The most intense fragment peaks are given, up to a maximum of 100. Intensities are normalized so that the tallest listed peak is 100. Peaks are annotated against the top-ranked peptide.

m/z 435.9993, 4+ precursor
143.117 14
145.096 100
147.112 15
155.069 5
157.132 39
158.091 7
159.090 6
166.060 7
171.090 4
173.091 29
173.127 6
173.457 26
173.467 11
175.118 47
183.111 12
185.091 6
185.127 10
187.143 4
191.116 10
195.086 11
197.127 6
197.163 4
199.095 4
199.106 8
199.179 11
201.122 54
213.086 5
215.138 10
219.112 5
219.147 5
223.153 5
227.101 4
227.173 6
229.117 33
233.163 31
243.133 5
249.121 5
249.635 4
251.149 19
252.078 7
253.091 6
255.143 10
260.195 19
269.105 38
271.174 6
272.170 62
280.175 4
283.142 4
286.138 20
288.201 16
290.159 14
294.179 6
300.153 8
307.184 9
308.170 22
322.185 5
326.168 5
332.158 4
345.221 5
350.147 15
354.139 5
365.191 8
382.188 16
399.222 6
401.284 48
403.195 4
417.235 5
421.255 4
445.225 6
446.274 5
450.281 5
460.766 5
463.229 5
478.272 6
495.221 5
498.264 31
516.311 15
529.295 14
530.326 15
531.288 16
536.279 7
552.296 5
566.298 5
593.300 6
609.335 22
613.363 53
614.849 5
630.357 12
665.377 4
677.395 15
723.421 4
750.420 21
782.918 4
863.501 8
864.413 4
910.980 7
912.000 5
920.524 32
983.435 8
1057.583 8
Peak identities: y1 +R (175.118), y2 +I (288.201), y3 +L (401.284), y4 +D (516.311), y5 +P (613.363), y5^2 (307.184), y6 +H (750.420), y7 +L (863.501), y8 +G (920.524), y8^2 (460.766), y9 +H (1057.583), y9^2 (529.295), b2 +TA (173.091), y1-NH3 (158.091), y2-NH3 (271.174), a2 (145.096), int DLG (286.138), int AID (300.153), int GIH (308.170), int PDL (326.168), int GIHG (365.191), int IDLG (399.222), int LGIH (421.255), int HGLH (445.225), int LHPD (463.229)
Call: TAIDLGIHGLHPDLIR
Match confidence: 99%
Mods: none
Calculated mass: 1739.9683 Da
Share of listed intensity explained: 38%
Backbone bonds with an ion: 10 of 15
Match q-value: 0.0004
Measured neutral mass: 1739.968 Da
Order not fixed by the main ion series: T1-A2, I3-I7

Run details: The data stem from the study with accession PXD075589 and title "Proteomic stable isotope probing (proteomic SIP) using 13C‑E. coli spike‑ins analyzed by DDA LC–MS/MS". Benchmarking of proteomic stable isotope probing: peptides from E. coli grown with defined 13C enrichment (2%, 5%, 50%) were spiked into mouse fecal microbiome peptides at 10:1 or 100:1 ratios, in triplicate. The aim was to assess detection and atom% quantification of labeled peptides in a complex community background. Sample conditions: organism: mouse gut microbiome with Escherichia coli spike-in; material: feces peptides spiked with E. coli peptides; treatment: 13C-labeled E. coli peptide spike-in; dose: 50 atom% 13C. Digestion was done with trypsin. Fragmentation: HCD; instrument: Orbitrap Fusion.